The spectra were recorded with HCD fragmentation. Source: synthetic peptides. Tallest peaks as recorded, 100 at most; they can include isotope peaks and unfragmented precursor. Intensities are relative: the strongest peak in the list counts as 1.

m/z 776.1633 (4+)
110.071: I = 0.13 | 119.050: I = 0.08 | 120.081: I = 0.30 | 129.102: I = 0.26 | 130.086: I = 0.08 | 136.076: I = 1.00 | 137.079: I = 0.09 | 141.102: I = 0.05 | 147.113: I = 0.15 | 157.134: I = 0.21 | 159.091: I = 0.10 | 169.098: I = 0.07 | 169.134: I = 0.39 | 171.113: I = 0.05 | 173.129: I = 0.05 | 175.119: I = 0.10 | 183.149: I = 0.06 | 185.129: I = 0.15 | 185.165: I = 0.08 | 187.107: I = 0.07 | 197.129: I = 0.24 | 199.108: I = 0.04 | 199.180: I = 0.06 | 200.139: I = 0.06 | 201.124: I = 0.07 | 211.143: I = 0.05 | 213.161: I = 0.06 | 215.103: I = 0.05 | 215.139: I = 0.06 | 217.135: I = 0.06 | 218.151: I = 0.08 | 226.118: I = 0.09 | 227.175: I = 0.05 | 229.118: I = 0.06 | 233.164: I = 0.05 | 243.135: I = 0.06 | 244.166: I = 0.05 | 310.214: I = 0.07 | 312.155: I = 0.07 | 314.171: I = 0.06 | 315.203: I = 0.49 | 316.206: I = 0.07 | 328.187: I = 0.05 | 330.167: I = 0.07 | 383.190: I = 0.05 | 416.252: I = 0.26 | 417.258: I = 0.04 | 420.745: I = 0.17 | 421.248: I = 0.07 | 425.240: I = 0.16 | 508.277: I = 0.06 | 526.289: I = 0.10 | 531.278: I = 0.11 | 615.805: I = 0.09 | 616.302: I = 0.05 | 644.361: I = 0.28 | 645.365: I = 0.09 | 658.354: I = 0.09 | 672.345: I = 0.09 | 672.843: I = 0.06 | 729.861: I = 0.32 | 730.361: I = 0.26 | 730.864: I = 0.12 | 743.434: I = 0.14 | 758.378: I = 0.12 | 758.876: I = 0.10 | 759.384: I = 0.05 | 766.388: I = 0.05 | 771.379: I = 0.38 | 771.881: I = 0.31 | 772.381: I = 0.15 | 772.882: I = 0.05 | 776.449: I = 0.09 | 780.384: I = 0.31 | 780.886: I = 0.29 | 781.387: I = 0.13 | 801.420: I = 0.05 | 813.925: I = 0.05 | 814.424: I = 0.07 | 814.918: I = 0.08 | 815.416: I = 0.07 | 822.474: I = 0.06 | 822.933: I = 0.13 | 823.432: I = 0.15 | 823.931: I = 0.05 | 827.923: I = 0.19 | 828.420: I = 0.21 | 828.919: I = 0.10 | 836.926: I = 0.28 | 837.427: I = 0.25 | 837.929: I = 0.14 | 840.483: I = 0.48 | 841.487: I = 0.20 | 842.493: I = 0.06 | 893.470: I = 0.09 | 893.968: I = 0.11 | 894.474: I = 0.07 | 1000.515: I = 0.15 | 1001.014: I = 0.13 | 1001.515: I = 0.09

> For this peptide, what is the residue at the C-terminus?
Lysine, written K.

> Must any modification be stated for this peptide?
Modifications to report: none.

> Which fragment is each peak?
* 147.113 = y1
* 218.151 = y2
* 315.203 = y3
* 416.252 = y4
* 531.278 = y5
* 644.361 = y6
* 743.434 = y7
* 840.483 = y8
* 420.745 = y8++
* 822.474 = y15++
* 185.129 = b2
* 314.171 = b3
* 615.805 = b10++
* 672.345 = b11++
* 729.861 = b12++
* 780.384 = b13++
* 836.926 = b14++
* 893.470 = b15++
* 1000.515 = b17++
* 129.102 = y1-H2O
* 130.086 = y1-NH3
* 200.139 = y2-H2O
* 201.124 = y2-NH3
* 383.190 = b4-H2O
* 771.379 = b13-H2O++
* 827.923 = b14-H2O++
* 828.420 = b14-NH3++
* 157.134 = a2
* 141.102 = PA-CO internal
* 169.098 = PA internal
* 169.134 = PV-CO internal
* 171.113 = TP-CO internal
* 185.165 = IV-CO internal
* 187.107 = VD-CO internal
* 197.129 = PV internal
* 199.108 = TP internal
* 199.180 = LI-CO internal
* 213.161 = IV internal
* 215.103 = VD internal
* 215.139 = TL internal
* 227.175 = LI internal
* 229.118 = ID internal
* 243.135 = LE internal
* 310.214 = PVL internal
* 312.155 = LES-H2O internal
* 328.187 = IVD internal
* 330.167 = LES internal
* 425.240 = PVLD internal
* 526.289 = PVLDT internal
* 110.071 = imm. H
* 120.081 = imm. F
* 136.076 = imm. Y
* 137.079 = imm. Y isotope
* 316.206 = y3 isotope
* 417.258 = y4 isotope
* 421.248 = y8++ isotope
* 616.302 = b10++ isotope
* 645.365 = y6 isotope
* 672.843 = b11++ isotope
* 730.361 = b12++ isotope
* 730.864 = b12++ 2nd isotope
* 771.881 = b13-H2O++ isotope
* 772.381 = b13-H2O++ 2nd isotope
* 772.882 = b13-H2O++ 3rd isotope
* 780.886 = b13++ isotope
* 781.387 = b13++ 2nd isotope
* 828.919 = b14-NH3++ isotope
* 837.427 = b14++ isotope
* 837.929 = b14++ 2nd isotope
* 841.487 = y8 isotope
* 842.493 = y8 2nd isotope
* 893.968 = b15++ isotope
* 894.474 = b15++ 2nd isotope
* 1001.014 = b17++ isotope
* 1001.515 = b17++ 2nd isotope

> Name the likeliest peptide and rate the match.
ALESFFQHRNIDTLIVDVYPVLDTPAK
Conf.: confident

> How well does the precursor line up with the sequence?
The m/z should be 776.1631 in theory, so the error is +0.2 ppm.